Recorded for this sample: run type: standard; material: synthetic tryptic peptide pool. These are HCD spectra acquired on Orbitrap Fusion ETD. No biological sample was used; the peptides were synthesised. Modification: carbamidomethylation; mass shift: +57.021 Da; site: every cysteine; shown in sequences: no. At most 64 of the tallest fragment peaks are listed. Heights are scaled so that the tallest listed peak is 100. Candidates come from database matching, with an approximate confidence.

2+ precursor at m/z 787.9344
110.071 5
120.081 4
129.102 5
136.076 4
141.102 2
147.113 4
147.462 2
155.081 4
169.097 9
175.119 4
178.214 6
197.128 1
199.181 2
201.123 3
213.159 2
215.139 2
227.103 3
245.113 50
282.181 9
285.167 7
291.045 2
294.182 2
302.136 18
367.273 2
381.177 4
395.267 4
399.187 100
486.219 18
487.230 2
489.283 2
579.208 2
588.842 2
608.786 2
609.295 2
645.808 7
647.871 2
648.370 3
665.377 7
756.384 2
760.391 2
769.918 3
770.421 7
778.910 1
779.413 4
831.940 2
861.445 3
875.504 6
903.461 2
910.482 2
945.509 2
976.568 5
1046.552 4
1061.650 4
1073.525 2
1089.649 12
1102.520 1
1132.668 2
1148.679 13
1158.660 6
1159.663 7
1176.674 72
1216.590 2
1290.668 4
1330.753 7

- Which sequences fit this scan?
    RQPPVSPLTLSPGPE 0.99

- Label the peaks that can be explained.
  internal PG: 155.081
internal PV: 197.128
internal LS: 201.123
internal LT: 215.139
y2-H2O+: 227.103
y2+: 245.113
b2+: 285.167
internal PPV: 294.182
y3+: 302.136
y4-H2O+: 381.177
y4+: 399.187
y5+: 486.219
y5+ isotope: 487.230
b11++: 588.842
b6+: 665.377
prec-NH3++: 779.413
b8+: 875.504
y9+: 910.482
b9+: 976.568
a10+: 1061.650
b10+: 1089.649
a11+: 1148.679
b11-H2O+: 1158.660
b11-NH3+: 1159.663
b11+: 1176.674
b13+: 1330.753

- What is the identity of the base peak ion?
  The signal at m/z 399.187 corresponds to y4+, namely the last 4 residues (PGPE), charge 1+.

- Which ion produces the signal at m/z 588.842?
  Identity of m/z 588.842: b11++ - the first 11 residues (RQPPVSPLTLS), charge 2+.

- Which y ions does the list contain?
  y2, y3, y4, y5 and y9.

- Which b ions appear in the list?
  b2, b6, b8, b9, b10, b11 and b13.